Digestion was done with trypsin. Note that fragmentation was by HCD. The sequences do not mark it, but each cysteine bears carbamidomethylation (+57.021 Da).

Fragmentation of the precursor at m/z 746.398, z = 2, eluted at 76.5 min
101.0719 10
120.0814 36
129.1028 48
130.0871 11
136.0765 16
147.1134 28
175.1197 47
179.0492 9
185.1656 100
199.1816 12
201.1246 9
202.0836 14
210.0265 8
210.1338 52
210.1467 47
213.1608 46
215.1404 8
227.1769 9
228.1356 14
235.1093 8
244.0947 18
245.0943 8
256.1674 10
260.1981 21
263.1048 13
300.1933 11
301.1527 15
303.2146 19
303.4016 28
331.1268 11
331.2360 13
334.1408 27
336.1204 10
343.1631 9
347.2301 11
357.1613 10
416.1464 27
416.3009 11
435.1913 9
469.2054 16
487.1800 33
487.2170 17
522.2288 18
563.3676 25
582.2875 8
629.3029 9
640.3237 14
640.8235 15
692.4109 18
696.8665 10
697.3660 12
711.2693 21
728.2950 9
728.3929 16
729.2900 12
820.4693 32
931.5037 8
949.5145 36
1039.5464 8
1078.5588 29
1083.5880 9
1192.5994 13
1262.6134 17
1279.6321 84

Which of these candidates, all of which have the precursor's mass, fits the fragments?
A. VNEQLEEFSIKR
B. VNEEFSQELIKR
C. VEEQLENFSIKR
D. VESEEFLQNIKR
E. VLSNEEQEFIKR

E, sequence VLSNEEQEFIKR. Matched fragment ions of the b and y series: 5 for A, 5 for B, 4 for C, 4 for D and 14 for E.

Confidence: 99%
Annotated peaks:
Imm-Q: 101.0719
Imm-F: 120.0814
y1: 175.1197
a2: 185.1656
int. LS: 201.1246
int. SN: 202.0836
b2: 213.1608
int. NE: 244.0947
b3: 300.1933
y2: 303.2146
int. SNE: 331.1268
y3: 416.3009
y4: 563.3676
y10^2: 640.3237
y10^2 M+1: 640.8235
y5: 692.4109
y11^2: 696.8665
y11^2 M+1: 697.3660
y6: 820.4693
y7-H2O: 931.5037
y7: 949.5145
y8: 1078.5588
y9: 1192.5994
y10-NH3: 1262.6134
y10: 1279.6321